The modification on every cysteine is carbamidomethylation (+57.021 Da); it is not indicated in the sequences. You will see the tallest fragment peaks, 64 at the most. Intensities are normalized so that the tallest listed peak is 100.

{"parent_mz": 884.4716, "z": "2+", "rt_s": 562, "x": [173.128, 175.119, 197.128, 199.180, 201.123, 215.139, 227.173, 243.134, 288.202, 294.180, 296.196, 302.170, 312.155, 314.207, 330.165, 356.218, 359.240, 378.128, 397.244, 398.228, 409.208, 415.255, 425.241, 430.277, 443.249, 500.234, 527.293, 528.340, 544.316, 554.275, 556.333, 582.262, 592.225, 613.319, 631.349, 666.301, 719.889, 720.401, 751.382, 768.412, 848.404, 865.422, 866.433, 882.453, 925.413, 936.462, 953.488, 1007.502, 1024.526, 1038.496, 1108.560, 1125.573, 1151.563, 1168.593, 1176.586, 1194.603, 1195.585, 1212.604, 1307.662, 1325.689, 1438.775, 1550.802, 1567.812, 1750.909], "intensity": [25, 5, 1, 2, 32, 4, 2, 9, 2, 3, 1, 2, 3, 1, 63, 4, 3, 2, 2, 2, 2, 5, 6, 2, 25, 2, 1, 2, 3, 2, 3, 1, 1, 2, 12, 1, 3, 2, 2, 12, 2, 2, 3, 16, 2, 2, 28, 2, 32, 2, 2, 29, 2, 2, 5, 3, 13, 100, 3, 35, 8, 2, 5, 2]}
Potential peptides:
1. SLELISTAANHSNAAIR, probability 99%
Mods: none; Molecular formula: C74H126N24O26; Share of listed intensity explained: 91%; Backbone bonds with an ion: 15 of 16; Observed mass: 1766.929 Da; Stretches of unproven order: S1-L2
Annotated peaks: 175.119 y1 +R; 288.202 y2 +I; 359.240 y3 +A; 430.277 y4 +A; 544.316 y5 +N; 631.349 y6 +S; 768.412 y7 +H; 882.453 y8 +N; 953.488 y9 +A; 1024.526 y10 +A; 1125.573 y11 +T; 1212.604 y12 +S; 1325.689 y13 +I; 1438.775 y14 +L; 719.889 y14^2+; 1567.812 y15 +E; 201.123 b2 +SL; 330.165 b3 +E; 443.249 b4 +L; 556.333 b5 +I; 527.293 y5-NH3; 751.382 y7-NH3; 865.422 y8-NH3; 936.462 y9-NH3; 1007.502 y10-NH3; 1194.603 y12-H2O; 1195.585 y12-NH3; 312.155 b3-H2O; 425.241 b4-H2O; 173.128 a2; 302.170 a3; 415.255 a4; 528.340 a5; 199.180 LI-CO internal; 215.139 LE-CO internal; 227.173 LI internal; 243.134 LE internal; 296.196 LIS-H2O internal; 314.207 LIS internal; 356.218 LEL internal

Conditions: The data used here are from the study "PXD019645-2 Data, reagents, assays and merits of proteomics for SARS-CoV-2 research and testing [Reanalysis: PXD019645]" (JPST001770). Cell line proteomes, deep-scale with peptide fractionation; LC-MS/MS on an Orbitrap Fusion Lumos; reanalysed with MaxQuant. The protease here was trypsin. The mass spectrometer was Orbitrap Fusion Lumos.